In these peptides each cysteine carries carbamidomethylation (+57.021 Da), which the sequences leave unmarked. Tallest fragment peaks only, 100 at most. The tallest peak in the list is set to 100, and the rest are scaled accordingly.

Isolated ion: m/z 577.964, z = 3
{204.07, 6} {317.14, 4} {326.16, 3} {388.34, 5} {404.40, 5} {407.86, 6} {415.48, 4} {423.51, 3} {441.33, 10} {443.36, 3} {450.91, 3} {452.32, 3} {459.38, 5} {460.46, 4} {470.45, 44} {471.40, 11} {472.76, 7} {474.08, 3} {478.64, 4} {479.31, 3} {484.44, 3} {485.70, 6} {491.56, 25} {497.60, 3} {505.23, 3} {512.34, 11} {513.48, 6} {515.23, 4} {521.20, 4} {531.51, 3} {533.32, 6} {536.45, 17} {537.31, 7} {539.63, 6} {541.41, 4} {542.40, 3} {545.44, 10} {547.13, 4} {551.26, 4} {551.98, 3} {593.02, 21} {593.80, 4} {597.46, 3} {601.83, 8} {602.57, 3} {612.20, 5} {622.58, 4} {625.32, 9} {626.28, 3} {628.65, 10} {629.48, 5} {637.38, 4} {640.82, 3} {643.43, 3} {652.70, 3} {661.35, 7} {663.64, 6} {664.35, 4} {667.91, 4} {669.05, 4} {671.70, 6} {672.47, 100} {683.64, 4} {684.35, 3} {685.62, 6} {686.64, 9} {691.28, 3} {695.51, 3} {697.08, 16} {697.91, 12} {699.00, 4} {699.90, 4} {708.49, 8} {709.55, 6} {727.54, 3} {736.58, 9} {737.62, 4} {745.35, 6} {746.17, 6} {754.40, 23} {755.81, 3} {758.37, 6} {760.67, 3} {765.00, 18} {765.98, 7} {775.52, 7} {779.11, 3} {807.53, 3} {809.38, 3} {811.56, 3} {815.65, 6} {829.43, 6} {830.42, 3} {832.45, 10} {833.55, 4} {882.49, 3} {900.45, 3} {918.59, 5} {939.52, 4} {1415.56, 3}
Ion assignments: {"204.07": "y_2", "317.14": "y_3", "661.35": "y_7", "775.52": "y_8", "832.45": "y_9", "452.32": "y_10²⁺", "545.44": "y_12²⁺", "601.83": "y_13²⁺", "745.35": "y_16²⁺", "829.43": "b_8", "900.45": "b_9", "672.47": "b_14²⁺", "1415.56": "b_15", "765.00": "b_16²⁺", "593.02": "y_13-H2O²⁺", "736.58": "y_16-H2O²⁺", "326.16": "b_3-H2O", "512.34": "b_5-H2O", "625.32": "b_6-H2O", "470.45": "b_10-H2O²⁺", "441.33": "y_5-H2O or b_4-H2O", "536.45": "b_11²⁺ or y_12-H2O²⁺", "626.28": "b_6-H2O iso1", "830.42": "b_8 iso1", "833.55": "y_9 iso1"}
Sequences that fit:
1) EITDALDAAGNTTAAIGK [0.99]
Cleavages seen: 10 of 17; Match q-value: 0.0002; Protein: H(+)-exporting diphosphatase (TCDM_04844, V5BFF6); Measured neutral mass: 1730.870 Da

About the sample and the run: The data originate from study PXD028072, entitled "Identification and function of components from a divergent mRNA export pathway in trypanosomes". Sample source (organism): Trypanosoma cruzi Dm28c. Sample details: strain: Dm28c; genotype: wild type. Proteins were proteolysed with trypsin. Acquired on LTQ Orbitrap XL ETD. Expect fragment mass errors of up to 0.5 m/z.